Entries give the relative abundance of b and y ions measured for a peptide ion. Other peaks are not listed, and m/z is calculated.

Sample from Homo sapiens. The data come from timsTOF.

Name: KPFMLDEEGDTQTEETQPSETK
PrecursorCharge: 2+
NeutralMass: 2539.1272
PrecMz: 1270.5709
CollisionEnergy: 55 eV
Peak	mass/charge	Rel. Int.	Annotation
1	373.223	60	b3+
2	561.288	73	y5+
3	617.348	9	b5+
4	689.346	51	y6+
5	732.375	100	b6+
6	790.394	55	y7+
7	861.417	36	b7+
8	919.437	47	y8+
9	990.460	9	b8+
10	1149.527	44	y10+
11	1162.509	64	b10+
//

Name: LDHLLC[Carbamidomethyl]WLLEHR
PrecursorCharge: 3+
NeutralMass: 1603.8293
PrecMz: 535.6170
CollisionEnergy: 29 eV
Peak	mass/charge	Rel. Int.	Annotation
1	312.178	36	y2+
2	366.177	39	b3+
3	441.220	55	y3+
4	479.261	22	b4+
5	507.253	47	y7++
6	554.305	100	y4+
7	592.345	55	b5+
8	620.337	40	y9++
9	667.389	58	y5+
10	688.866	44	y10++
11	746.380	69	y11++
12	752.376	41	b6+
13	853.468	32	y6+
14	938.455	52	b7+
15	1013.499	12	y7+
16	1126.583	31	y8+
//

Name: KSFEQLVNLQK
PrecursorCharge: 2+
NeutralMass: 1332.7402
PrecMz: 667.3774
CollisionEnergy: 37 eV
Peak	mass/charge	Rel. Int.	Annotation
1	275.171	75	y2+
2	363.203	74	b3+
3	388.255	93	y3+
4	492.245	79	b4+
5	502.298	89	y4+
6	601.367	82	y5+
7	620.304	42	b5+
8	714.451	24	y6+
9	733.388	55	b6+
10	832.456	49	b7+
11	842.509	43	y7+
12	946.499	100	b8+
13	971.552	32	y8+
14	1059.583	67	b9+
15	1205.652	36	y10+
//

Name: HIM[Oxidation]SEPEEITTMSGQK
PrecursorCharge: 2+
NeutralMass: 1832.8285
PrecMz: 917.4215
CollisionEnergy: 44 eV
Peak	mass/charge	Rel. Int.	Annotation
1	419.225	100	y4+
2	614.260	89	b5+
3	711.313	38	b6+
4	865.445	69	y8+
5	969.398	87	b8+
6	994.487	55	y9+
//

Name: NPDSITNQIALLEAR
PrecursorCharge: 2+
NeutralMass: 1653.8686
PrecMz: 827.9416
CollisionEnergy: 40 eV
Peak	mass/charge	Rel. Int.	Annotation
1	414.162	86	b4+
2	488.283	82	y4+
3	527.246	88	b5+
4	601.367	50	y5+
5	672.404	100	y6+
6	785.488	100	y7+
7	870.395	36	b8+
8	913.547	91	y8+
9	983.479	76	b9+
10	1027.589	56	y9+
11	1054.516	89	b10+
12	1128.637	83	y10+
13	1241.721	55	y11+
//

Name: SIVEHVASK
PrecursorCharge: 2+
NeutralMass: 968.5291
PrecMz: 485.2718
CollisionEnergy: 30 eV
Peak	mass/charge	Rel. Int.	Annotation
1	201.123	16	b2+
2	234.145	10	y2+
3	305.182	10	y3+
4	404.250	43	y4+
5	541.309	27	y5+
6	566.293	22	b5+
7	665.362	13	b6+
8	670.352	42	y6+
9	736.399	8	b7+
10	769.420	100	y7+
11	823.431	8	b8+
12	882.504	14	y8+
//

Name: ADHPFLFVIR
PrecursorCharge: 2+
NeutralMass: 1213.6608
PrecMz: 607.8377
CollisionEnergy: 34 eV
Peak	mass/charge	Rel. Int.	Annotation
1	324.130	34	b3+
2	534.340	34	y4+
3	647.424	33	y5+
4	794.492	31	y6+
5	828.404	43	b7+
6	891.545	100	y7+
//

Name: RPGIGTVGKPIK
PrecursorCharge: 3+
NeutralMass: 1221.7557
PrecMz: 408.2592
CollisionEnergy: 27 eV
Peak	mass/charge	Rel. Int.	Annotation
1	254.161	76	b2+
2	260.197	60	y2+
3	311.183	77	b3+
4	357.250	38	y3+
5	481.288	74	b5+
6	482.290	100	b10++
7	485.345	47	y4+
8	542.366	25	y5+
9	582.336	50	b6+
10	641.434	66	y6+
11	738.426	53	b8+
12	799.504	64	y8+
//

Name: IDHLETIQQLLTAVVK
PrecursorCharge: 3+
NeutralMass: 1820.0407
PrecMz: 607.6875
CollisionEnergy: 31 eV
Peak	mass/charge	Rel. Int.	Annotation
1	366.177	33	b3+
2	416.287	28	y4+
3	517.334	41	y5+
4	608.304	34	b5+
5	630.419	33	y6+
6	709.352	100	b6+
7	743.503	56	y7+
8	822.436	29	b7+
9	871.561	24	y8+
10	950.494	33	b8+
11	999.620	22	y9+
12	1078.553	42	b9+
//